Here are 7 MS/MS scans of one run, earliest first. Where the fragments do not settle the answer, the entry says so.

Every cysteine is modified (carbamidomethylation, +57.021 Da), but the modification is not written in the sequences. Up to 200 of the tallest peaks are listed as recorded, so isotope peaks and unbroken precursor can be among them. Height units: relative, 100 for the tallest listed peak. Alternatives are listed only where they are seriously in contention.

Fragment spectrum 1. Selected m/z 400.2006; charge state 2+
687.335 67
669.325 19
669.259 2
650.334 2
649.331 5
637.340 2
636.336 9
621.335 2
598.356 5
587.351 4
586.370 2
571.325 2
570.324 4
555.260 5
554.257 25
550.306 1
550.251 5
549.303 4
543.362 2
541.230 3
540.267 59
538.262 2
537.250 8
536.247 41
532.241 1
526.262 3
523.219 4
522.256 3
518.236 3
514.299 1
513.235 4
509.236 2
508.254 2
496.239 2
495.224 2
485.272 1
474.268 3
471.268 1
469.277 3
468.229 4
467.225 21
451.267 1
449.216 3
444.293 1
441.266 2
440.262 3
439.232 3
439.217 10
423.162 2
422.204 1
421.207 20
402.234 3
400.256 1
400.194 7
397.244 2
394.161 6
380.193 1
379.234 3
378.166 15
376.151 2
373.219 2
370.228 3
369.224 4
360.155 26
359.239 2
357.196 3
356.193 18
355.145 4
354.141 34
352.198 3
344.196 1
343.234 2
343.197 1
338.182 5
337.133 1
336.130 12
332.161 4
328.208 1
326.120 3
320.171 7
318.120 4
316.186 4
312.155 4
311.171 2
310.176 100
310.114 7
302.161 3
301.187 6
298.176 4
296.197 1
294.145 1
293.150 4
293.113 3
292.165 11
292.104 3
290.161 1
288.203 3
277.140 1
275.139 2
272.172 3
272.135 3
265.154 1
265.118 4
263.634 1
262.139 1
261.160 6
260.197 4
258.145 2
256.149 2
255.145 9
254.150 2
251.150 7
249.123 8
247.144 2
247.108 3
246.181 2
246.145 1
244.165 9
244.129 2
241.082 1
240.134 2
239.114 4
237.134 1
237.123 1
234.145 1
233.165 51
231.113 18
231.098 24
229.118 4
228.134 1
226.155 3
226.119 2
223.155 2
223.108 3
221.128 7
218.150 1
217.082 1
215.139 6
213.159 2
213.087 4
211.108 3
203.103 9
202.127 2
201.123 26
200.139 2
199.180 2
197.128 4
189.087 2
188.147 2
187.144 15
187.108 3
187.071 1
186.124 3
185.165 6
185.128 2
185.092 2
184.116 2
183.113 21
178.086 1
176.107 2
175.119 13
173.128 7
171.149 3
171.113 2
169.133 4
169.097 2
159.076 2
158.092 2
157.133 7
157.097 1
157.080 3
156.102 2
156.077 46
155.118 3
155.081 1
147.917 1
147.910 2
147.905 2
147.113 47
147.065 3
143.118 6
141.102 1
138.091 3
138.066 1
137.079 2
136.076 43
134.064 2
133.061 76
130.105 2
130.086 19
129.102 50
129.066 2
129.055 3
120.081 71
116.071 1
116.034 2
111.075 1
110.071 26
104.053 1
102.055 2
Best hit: DTHLSIN (likely)
Neutral mass: 798.387 Da
Annotated peaks: 133.061: y1; 536.247: b5-H2O; 354.141: b3; 110.071: imm(H); 554.257: b5; 467.225: b4; 336.130: b3-H2O; 292.165: y5^2; 537.250: b5-H2O iso1; 555.260: b5 iso1; 649.331: b6-H2O; 229.118: y2-NH3; 355.145: b3 iso1; 468.229: b4 iso1; 526.262: a5; 439.232: a4; 449.216: b4-H2O; 134.064: y1 iso1; 116.034: y1-NH3; 650.334: b6-H2O iso1; 189.087: a2; 337.133: b3-H2O iso1; 228.134: y2-H2O; 246.145: y2; 217.082: b2; 111.075: imm(H) iso1

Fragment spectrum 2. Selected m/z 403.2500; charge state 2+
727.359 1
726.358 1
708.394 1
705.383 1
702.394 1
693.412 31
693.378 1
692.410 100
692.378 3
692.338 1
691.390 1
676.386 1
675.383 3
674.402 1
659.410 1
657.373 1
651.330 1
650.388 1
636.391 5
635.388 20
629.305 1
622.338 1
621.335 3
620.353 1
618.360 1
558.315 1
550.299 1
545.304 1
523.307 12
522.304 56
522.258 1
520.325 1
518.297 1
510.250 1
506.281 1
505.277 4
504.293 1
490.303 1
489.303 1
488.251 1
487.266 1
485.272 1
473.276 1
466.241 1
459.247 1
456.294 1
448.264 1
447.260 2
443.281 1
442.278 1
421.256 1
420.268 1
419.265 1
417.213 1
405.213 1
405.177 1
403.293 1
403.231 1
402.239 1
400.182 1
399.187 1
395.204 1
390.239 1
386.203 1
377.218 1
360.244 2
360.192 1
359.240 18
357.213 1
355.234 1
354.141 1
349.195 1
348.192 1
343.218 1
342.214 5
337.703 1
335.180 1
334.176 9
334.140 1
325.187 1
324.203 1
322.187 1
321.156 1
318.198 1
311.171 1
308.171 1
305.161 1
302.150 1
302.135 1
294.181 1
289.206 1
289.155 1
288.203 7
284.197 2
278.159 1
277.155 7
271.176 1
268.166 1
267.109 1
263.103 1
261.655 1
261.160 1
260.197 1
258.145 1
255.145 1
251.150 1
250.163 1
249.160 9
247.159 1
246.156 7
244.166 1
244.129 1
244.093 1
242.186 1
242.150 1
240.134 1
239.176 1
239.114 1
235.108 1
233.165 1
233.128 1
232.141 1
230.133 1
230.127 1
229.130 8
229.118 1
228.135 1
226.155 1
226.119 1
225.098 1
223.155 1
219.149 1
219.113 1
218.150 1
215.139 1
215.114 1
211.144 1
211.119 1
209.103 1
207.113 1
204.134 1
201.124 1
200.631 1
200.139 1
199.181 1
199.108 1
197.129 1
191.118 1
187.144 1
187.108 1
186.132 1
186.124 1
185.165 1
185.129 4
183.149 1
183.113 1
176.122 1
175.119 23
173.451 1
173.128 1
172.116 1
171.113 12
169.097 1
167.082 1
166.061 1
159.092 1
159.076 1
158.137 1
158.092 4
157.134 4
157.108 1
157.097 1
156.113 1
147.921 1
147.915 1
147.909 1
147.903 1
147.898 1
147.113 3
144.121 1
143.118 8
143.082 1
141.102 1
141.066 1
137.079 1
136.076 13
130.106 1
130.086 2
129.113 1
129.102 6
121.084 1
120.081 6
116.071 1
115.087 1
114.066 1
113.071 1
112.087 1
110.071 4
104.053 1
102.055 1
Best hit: IGIYLAR (near certain)
Mods: none; Molecular formula: C38H64N10O9; Share of listed intensity explained: 79%; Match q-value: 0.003; Neutral mass: 804.485 Da
Annotated peaks: 692.410: y6; 522.304: y4; 693.412: y6 iso1; 175.119: y1; 635.388: y5; 359.240: y3; 136.076: imm(Y); 171.113: b2; 523.307: y4 iso1; 334.176: int. GIY; 249.160: int. IY-CO; 143.118: a2; 229.130: y2-NH3; 246.156: y2; 277.155: int. IY; 636.391: y5 iso1; 342.214: y3-NH3; 505.277: y4-NH3; 157.134: int. LA-CO; 185.129: int. LA; 158.092: y1-NH3; 675.383: y6-NH3; 360.244: y3 iso1; 447.260: b4; 284.197: b3; 348.192: int. YLA; 335.180: int. GIY iso1; 506.281: y4-NH3 iso1; 157.108: y1-H2O; 250.163: int. IY-CO iso1; 172.116: b2 iso1; 390.239: int. IYL; 676.386: y6-NH3 iso1; 419.265: a4; 112.087: imm(R-NH3); 278.159: int. IY iso1; 137.079: imm(Y) iso1; 176.122: y1 iso1; 261.655: y4^2; 618.360: y5-NH3; 343.218: y3-NH3 iso1; 230.133: y2-NH3 iso1; 144.121: a2 iso1; 247.159: y2 iso1; 318.198: y5^2; 504.293: y4-H2O; 158.137: int. LA-CO iso1; 448.264: b4 iso1; 129.113: imm(R); 186.132: int. LA iso1; 420.268: a4 iso1; 349.195: int. YLA iso1

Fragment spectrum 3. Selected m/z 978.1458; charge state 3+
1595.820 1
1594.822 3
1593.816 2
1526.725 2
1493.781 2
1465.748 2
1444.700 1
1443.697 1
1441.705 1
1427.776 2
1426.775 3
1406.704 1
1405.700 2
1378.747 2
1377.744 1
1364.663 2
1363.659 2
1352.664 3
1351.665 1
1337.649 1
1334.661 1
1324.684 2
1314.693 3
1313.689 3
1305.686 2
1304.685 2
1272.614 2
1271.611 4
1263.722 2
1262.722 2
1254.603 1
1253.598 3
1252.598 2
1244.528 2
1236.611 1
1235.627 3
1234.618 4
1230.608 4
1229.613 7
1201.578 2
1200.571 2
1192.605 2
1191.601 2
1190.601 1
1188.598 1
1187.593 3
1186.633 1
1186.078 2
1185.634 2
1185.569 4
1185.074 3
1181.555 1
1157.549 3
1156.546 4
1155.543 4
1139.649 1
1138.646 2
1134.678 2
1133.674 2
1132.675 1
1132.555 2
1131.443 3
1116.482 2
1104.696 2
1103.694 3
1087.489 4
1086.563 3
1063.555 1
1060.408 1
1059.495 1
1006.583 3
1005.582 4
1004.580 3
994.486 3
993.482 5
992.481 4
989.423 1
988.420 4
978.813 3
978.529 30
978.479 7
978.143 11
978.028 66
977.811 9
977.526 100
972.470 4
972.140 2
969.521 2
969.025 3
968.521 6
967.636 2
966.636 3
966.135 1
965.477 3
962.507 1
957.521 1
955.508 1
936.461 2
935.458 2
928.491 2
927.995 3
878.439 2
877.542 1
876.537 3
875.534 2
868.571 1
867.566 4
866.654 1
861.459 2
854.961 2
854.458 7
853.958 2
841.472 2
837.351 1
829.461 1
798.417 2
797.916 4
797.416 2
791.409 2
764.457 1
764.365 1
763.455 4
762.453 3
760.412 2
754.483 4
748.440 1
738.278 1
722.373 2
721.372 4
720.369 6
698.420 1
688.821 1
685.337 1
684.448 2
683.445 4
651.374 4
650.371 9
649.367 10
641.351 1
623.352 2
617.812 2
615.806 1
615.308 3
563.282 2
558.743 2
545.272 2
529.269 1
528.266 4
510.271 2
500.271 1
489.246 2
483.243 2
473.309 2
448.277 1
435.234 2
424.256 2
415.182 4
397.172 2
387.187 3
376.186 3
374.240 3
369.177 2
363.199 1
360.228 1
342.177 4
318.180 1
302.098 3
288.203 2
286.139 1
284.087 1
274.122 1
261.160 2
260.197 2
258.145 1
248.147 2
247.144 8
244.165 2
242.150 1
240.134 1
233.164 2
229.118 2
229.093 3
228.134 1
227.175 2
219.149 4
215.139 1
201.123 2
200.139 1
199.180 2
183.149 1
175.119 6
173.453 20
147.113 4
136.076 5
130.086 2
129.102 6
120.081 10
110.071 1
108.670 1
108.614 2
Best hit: KEGFTPIEGEVFAYEGNTTTHLFSTR as its M+1 isotope (very likely)
Mods: none; Molecular formula: C132H195N33O43; Share of listed intensity explained: 15%; Neutral mass: 2931.416 Da (M+1 peak)
Annotated peaks: 978.143: precursor^3 iso1; 120.081: imm(F); 977.811: precursor^3; 978.479: precursor^3 iso2; 175.119: y1; 136.076: imm(Y); 1234.618: y11; 972.470: precursor-NH3^3 iso1; 1185.569: y21^2 iso1; 978.813: precursor^3 iso3; 1185.074: y21^2; 1187.593: b11; 1235.627: y11 iso1; 1186.078: y21^2 iso2; 1363.659: y12; 972.140: precursor-NH3^3; 563.282: b5; 760.412: y6; 510.271: y4; 1526.725: y13; 623.352: y5; 1405.700: b13; 1364.663: y12 iso1; 861.459: y7; 617.812: y11^2; 545.272: b5-H2O; 363.199: y3; 1063.555: y9; 240.134: b2-H2O; 1188.598: b11 iso1; 962.507: y8; 1334.661: b12; 110.071: imm(H); 1406.704: b13 iso1; 1337.649: y24^2; 258.145: b2

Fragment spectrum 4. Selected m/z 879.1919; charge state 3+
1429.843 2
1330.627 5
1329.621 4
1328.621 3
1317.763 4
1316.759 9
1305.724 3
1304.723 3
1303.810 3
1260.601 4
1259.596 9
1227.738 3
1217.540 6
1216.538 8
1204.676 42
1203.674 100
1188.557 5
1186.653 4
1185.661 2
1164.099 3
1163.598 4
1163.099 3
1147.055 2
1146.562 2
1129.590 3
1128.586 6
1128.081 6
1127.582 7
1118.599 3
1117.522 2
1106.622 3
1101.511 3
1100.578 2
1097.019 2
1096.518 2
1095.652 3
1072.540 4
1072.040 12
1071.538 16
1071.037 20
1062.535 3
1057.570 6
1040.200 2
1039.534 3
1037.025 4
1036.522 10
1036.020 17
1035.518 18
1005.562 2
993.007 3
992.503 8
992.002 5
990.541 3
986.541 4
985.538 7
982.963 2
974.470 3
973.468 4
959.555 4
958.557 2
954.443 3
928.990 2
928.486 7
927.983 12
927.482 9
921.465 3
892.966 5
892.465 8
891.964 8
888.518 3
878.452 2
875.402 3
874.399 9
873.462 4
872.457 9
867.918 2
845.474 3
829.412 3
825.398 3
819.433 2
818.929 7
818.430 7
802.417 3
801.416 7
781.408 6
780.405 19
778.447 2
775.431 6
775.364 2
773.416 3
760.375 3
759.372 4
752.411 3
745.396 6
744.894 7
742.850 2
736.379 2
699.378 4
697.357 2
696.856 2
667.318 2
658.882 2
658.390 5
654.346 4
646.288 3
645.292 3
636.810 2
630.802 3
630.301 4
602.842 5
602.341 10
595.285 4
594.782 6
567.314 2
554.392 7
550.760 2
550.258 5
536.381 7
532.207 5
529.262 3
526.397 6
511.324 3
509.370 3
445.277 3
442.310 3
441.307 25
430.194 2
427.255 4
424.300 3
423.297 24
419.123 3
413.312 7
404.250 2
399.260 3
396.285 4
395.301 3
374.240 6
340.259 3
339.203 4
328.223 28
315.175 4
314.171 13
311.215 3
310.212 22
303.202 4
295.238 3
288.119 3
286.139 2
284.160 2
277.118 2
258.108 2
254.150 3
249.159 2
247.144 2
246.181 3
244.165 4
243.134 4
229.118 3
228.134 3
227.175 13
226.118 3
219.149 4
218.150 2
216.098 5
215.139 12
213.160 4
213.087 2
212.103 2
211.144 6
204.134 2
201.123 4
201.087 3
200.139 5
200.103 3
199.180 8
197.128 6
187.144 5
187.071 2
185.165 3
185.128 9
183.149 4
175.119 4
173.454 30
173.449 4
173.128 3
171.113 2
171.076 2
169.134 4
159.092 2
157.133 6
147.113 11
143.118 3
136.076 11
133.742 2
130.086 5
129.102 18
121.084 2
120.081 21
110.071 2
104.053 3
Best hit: LPRALAAILVGMLLGLSGATMQGILR (toss-up)
Neutral mass: 2634.554 Da
Annotated peaks: 1203.674: y12; 1204.676: y12 iso1; 602.341: y12^2; 1316.759: y13; 602.842: y12^2 iso1; 1317.763: y13 iso1; 1186.653: y12-NH3; 104.053: imm(M); 658.882: y13^2; 1185.661: y12-H2O; 1429.843: y14

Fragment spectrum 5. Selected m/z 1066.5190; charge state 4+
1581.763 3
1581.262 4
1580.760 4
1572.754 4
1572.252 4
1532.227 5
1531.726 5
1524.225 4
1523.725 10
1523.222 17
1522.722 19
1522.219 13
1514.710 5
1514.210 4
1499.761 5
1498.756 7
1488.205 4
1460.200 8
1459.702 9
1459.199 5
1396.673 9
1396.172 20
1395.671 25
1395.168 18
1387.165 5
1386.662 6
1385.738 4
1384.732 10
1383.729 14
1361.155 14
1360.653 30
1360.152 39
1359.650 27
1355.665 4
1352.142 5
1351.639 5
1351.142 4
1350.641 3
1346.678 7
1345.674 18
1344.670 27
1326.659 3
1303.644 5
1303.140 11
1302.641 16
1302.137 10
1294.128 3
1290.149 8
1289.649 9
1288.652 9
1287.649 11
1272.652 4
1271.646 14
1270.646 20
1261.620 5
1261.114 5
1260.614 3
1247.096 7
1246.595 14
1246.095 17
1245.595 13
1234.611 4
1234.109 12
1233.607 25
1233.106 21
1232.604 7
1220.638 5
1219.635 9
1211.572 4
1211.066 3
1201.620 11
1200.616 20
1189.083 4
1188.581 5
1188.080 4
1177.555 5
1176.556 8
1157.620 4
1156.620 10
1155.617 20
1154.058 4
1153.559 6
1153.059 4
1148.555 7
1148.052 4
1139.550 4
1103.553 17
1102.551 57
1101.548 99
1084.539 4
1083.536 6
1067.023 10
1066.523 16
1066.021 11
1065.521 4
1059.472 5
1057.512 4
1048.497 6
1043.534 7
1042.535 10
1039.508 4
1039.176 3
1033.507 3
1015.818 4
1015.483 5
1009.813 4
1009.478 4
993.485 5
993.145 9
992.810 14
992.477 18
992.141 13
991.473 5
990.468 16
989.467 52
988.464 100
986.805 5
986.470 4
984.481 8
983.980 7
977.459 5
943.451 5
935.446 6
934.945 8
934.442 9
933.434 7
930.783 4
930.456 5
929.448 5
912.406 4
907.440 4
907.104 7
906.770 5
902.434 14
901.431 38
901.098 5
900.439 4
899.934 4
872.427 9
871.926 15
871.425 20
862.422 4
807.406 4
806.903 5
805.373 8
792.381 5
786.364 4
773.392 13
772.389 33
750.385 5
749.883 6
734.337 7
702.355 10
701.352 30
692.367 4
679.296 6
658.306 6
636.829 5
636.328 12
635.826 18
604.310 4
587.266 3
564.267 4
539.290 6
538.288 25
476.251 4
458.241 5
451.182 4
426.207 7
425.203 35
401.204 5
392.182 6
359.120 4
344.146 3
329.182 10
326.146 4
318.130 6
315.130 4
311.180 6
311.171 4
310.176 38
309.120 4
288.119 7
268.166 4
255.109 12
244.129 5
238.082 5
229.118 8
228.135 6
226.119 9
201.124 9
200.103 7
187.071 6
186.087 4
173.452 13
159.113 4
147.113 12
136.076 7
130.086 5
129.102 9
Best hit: none found
Neutral mass: 4262.047 Da

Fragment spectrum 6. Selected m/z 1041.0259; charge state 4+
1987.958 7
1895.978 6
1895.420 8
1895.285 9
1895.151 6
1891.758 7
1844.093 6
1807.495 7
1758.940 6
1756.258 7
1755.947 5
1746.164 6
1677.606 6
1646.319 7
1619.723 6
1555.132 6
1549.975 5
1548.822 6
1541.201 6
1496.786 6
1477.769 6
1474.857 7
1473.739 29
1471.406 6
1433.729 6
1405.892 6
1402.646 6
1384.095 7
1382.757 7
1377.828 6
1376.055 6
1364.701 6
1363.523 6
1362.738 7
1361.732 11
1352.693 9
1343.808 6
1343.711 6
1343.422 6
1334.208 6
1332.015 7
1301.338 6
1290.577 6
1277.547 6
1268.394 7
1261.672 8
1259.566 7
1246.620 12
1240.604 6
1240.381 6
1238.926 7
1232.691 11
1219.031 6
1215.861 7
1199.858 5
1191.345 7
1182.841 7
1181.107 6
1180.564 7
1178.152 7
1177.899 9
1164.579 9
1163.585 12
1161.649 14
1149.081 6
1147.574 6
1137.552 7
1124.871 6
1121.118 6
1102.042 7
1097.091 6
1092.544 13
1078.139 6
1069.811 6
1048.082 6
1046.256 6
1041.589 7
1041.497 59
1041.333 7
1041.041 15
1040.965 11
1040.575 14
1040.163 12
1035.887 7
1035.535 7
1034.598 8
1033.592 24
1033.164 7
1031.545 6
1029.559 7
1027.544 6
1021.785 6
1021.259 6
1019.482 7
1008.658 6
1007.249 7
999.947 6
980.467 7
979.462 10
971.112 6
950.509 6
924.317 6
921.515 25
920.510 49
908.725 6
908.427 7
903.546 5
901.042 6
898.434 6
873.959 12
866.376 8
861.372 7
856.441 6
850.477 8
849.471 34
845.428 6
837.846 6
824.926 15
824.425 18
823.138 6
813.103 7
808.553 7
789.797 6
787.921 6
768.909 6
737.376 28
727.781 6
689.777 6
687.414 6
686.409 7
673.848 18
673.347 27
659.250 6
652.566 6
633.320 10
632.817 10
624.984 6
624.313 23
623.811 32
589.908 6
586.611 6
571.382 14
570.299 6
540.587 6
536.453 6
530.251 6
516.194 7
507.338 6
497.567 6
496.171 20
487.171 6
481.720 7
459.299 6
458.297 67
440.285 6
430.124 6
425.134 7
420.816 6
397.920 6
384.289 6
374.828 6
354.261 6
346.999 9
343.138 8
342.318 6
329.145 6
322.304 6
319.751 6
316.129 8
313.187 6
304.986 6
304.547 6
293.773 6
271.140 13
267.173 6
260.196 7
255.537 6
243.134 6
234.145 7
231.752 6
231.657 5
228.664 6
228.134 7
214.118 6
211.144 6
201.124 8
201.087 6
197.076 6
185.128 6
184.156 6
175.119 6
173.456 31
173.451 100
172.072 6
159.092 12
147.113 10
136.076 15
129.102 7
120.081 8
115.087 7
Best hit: no confident match
Neutral mass: 4160.074 Da

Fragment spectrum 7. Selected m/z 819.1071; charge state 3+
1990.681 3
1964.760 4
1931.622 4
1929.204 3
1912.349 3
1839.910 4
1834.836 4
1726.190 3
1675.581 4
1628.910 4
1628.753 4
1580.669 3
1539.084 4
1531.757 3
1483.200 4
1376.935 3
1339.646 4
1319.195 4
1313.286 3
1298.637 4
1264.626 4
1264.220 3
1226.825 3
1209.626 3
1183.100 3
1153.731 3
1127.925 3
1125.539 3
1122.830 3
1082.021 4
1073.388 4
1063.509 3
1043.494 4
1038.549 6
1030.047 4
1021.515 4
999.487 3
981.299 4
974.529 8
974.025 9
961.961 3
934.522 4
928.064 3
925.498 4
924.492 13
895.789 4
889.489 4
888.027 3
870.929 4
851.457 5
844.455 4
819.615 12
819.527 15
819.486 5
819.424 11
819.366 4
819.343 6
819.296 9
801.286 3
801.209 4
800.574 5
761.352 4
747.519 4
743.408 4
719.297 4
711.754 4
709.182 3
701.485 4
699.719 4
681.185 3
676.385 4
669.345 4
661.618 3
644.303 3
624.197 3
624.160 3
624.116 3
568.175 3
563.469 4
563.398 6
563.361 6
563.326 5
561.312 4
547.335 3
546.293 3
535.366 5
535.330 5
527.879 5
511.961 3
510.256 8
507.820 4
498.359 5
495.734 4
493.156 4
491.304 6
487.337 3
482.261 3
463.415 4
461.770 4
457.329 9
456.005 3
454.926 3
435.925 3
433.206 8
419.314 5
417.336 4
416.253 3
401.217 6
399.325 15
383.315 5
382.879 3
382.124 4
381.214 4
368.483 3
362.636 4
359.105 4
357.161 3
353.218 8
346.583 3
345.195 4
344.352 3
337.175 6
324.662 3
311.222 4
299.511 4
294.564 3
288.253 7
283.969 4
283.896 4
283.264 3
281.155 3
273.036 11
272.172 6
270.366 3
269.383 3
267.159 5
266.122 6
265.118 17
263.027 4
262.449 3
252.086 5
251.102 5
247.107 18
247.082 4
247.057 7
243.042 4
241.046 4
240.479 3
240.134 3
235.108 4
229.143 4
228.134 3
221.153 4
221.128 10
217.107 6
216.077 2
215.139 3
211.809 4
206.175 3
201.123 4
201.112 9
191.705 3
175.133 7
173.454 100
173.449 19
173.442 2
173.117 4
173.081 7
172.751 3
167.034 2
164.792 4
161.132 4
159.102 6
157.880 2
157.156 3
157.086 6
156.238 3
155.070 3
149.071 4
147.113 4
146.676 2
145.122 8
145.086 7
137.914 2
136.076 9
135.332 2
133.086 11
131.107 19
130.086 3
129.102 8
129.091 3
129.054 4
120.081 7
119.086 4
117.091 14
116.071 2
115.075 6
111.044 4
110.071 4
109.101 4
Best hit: not identified
Neutral mass: 2454.299 Da

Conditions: The study's record names Sulfurospirillum multivorans and Sulfurospirillum cavolei NBRC 109482. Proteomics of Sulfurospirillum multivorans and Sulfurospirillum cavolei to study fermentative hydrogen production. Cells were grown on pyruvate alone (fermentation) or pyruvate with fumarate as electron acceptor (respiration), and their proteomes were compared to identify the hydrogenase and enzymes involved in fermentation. Sample details: material: cells; extract: crude extract, short SDS gel cleanup. The digest was prepared with trypsin. Instrument and fragmentation method: Orbitrap Fusion, HCD.